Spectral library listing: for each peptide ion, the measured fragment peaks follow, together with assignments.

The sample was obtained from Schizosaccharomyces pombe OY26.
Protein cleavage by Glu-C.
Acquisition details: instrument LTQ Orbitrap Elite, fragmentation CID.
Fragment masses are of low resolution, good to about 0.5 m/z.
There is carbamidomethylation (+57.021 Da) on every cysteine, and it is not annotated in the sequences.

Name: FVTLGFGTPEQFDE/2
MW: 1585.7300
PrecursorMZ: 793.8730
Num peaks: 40
263.3 6 y2+
410.3 5 y3+
500.4 4 b5-H2O+
538.1 4
548.5 5
617.4 4
637.7 4
647.4 19 b6-H2O+
661.8 7
665.4 15 b6+
666.6 3 b6+ 13C
704.5 4 b7-H2O+
711.5 20
746.6 4
758.1 4
763.4 4
764.3 100 y6+
765.3 21 y6+ 13C
766.1 4
805.5 40 b8-H2O+
806.4 7 b8-H2O+ 13C
823.5 38 b8+
824.7 9 b8+ 13C
857.9 4
865.4 7 y7+
904.4 6 y8-H2O+
922.4 40 y8+
923.4 13 y8+ 13C
1049.8 9 b10+
1069.4 7 y9+
1108.7 4
1126.4 15 y10+
1127.4 4 y10+ 13C
1159.7 8 b11-H2O+
1177.7 5 b11+
1239.6 7 y11+
1306.8 7 b12-H2O+
1324.8 12 b12+
1325.8 5 b12+ 13C
1439.8 6
Confidence: very strong

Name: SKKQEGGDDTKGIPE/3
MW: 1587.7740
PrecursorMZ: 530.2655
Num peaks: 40
216.1 2
245.0 30 y2+
246.0 4
400.2 2
401.2 3
416.0 6 b8++
424.7 4
434.0 1
438.0 2
439.9 2
443.9 3
465.6 2
466.5 4 y9++
472.1 30 b4+
473.4 7 b9++
475.4 2
481.2 6
495.2 2
587.9 5 b11++
600.1 2
601.4 2
607.3 3 b12-H2O++
616.5 5 b12++
622.7 2
636.4 2
644.4 3 y6+
650.4 4
655.3 2
658.8 11
659.6 5
663.6 2
664.4 15
673.1 100 b13++
687.5 10 y13++
721.6 2
730.4 2
759.5 2 y7+
945.4 1 b9+
1129.5 3
1130.6 2
Confidence: very strong

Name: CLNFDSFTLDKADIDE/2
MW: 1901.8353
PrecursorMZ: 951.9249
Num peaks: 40
388.1 25 b3+
543.1 19
650.3 20 b5+
690.3 36 y6+
755.7 61
757.2 31
764.5 100 b13++
798.2 20
803.2 18
805.1 62 y7+
806.7 46
808.1 18
812.3 38
821.3 48 b14++
870.0 19
872.4 23 y15++
878.9 77
918.4 36 y8+
919.5 21 y8+ 13C
1019.4 83 y9+
1020.4 23 y9+ 13C
1098.4 18 b9+
1140.4 17
1166.4 27 y10+
1167.5 18 y10+ 13C
1253.5 39 y11+
1254.4 52
1255.7 18
1368.6 47 y12+
1369.5 41 y12+ 13C
1412.6 25 b12+
1413.6 20 b12+ 13C
1515.5 19 y13+
1516.6 26
1527.7 32 b13+
1528.7 26 b13+ 13C
1629.7 27 y14+
1630.7 31 y14+ 13C
1640.6 19 b14+
1641.6 22 b14+ 13C
Confidence: very strong

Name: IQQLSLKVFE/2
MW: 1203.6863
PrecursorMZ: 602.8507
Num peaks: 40
225.0 21 b2-NH3+
242.1 49 b2+
295.1 49 y2+
370.2 37 b3+
473.6 28
483.3 21 b4+
488.3 15
507.2 17
515.5 39
522.2 45 y4+
537.5 44
558.4 13
559.3 16
571.7 13
575.3 13
635.4 37 y5+
665.5 16 b6-H2O+
683.3 27 b6+
687.3 18
696.5 14
706.4 26
722.4 79 y6+
723.4 29 y6+ 13C
761.2 18
796.3 26
802.8 14
817.7 21
818.5 93
830.6 13
835.5 58 y7+
836.5 20 y7+ 13C
910.6 80 b8+
911.6 38 b8+ 13C
945.5 16 y8-H2O+
946.6 54
947.6 22
963.5 100 y8+
964.5 39 y8+ 13C
1057.6 45 b9+
1058.7 19 b9+ 13C
Confidence: very strong